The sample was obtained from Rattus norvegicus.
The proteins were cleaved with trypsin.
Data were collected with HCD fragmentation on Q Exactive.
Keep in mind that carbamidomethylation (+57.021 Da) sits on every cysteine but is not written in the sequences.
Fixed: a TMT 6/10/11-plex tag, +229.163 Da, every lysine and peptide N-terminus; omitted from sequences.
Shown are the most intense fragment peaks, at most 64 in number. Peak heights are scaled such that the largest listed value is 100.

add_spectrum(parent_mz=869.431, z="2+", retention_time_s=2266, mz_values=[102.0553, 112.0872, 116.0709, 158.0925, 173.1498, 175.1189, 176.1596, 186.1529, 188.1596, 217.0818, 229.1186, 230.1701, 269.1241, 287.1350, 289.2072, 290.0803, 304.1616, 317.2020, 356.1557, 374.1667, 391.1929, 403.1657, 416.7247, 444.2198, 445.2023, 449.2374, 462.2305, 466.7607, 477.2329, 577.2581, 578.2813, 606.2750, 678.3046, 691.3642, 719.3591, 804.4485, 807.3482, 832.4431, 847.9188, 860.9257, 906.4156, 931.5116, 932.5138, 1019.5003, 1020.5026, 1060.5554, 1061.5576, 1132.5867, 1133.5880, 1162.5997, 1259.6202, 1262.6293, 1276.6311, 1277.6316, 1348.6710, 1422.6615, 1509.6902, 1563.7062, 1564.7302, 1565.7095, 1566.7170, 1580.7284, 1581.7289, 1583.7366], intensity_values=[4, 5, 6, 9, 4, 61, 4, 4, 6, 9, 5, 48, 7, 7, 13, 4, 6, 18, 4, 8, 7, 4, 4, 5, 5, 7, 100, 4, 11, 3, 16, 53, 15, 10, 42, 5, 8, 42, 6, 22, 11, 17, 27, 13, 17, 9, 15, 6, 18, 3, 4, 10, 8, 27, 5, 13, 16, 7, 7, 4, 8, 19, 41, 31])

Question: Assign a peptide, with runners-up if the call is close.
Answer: SCEILVETDASER
Confidence in the match: very high

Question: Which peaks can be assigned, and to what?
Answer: {"immonium E": 102.0553, "immonium R-NH3": 112.0872, "y1-NH3": 158.0925, "y1": 175.1189, "internal TD": 217.0818, "internal VE": 229.1186, "tag ion": 230.1701, "y2-NH3": 287.1350, "a1": 289.2072, "internal CE": 290.0803, "y2": 304.1616, "b1": 317.2020, "y3-NH3": 374.1667, "y3": 391.1929, "internal CEI": 403.1657, "y4-H2O": 444.2198, "y4-NH3": 445.2023, "a2": 449.2374, "y4": 462.2305, "b2": 477.2329, "y5": 577.2581, "a3": 578.2813, "b3": 606.2750, "y6": 678.3046, "a4": 691.3642, "b4": 719.3591, "a5": 804.4485, "y7": 807.3482, "b5": 832.4431, "y8": 906.4156, "b6": 931.5116, "y9": 1019.5003, "b7": 1060.5554, "y10": 1132.5867, "b9": 1276.6311}